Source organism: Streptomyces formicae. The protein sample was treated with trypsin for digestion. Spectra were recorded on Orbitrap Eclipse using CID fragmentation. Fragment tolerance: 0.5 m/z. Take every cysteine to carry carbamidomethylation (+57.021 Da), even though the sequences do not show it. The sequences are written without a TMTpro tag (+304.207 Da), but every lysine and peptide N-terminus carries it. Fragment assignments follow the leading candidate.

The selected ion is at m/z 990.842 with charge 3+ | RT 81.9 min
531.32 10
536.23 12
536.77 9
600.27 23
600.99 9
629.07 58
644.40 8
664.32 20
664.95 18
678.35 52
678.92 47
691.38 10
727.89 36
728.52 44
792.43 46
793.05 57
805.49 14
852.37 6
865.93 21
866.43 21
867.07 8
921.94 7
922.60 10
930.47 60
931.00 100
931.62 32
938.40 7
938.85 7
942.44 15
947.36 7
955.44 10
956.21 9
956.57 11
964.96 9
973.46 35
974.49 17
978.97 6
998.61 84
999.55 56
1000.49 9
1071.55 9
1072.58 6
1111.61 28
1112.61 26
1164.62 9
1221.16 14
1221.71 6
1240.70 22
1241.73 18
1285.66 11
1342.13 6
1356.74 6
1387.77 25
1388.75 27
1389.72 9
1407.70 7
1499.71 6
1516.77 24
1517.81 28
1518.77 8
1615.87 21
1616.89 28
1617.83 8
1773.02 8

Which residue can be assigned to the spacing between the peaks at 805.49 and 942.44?
The separation is 136.95, consistent with histidine (H) at residue mass 137.06.

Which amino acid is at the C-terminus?
R, that is, arginine.

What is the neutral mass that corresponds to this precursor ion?
2969.504 Da, obtained as 3 × (m/z − 1.00728).

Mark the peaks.
531.32 is y4 | 644.40 is y5 | 998.61 is y8 | 1111.61 is y9 | 1240.70 is y10 | 1387.77 is y11 | 1516.77 is y12 | 1615.87 is y13 | 691.38 is b4 | 805.49 is b5 | 942.44 is b6 | 1071.55 is b7 | 536.23 is b7 2+ | 600.27 is b8 2+ | 629.07 is b9 2+ | 678.35 is b10 2+ | 727.89 is b11 2+ | 792.43 is b12 2+ | 866.43 is b13 2+ | 930.47 is b14 2+ | 1342.13 is b21 2+ | 1499.71 is y12-NH3 | 999.55 is y8 isotope | 1072.58 is b7 isotope | 1241.73 is y10 isotope | 1388.75 is y11 isotope | 1517.81 is y12 isotope

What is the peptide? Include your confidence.
1. VASENHEQGVVEFELPQEIEINR (99%)

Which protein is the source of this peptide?
Chaperone protein DnaK (KY5_6294c, A0A291QIA0), residues 490 to 512.